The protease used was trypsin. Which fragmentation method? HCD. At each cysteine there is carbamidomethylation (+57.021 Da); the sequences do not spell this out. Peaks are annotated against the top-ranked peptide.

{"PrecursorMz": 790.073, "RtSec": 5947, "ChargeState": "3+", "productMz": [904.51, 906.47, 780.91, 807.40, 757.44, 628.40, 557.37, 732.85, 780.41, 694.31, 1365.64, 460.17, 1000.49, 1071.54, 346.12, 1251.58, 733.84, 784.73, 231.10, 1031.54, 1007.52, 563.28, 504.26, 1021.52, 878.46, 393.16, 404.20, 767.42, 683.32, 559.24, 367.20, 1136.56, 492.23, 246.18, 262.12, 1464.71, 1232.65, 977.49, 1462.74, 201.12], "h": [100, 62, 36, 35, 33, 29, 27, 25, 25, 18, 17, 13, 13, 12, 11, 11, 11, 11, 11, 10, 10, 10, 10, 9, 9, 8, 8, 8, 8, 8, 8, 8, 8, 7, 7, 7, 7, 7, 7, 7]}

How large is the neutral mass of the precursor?
2367.197 Da. Working: subtract the proton mass 1.00728 from the m/z, then multiply by 3.

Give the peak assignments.
y2+ (246.18) | y5+ (557.37) | y6+ (628.40) | y7+ (757.44) | y8+ (904.51) | y11+ (1232.65) | y13+ (1462.74) | b4+ (563.28) | b5+ (694.31) | b6+ (807.40) | b6++ (404.20) | b7+ (906.47) | b8+ (1007.52) | b8++ (504.26) | b9+ (1136.56) | b10+ (1251.58) | b11+ (1365.64) | b11++ (683.32) | b12+ (1464.71) | b12++ (732.85) | internal-VT (201.12) | internal-TE (231.10) | internal-TED (346.12) | internal-TEDN (460.17)

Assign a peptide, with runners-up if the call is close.
RFVCMLVTEDNVFEAPTIVK
Probability correct: 99%

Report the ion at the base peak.
The ion y8+ accounts for m/z 904.51: the last 8 residues (FEAPTIVK), charge 1+.

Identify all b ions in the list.
b4, b5, b6, b7, b8, b9, b10, b11 and b12.

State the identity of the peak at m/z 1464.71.
The peak at m/z 1464.71 comes from b12+, that is, the first 12 residues (RFVCMLVTEDNV), charge 1+.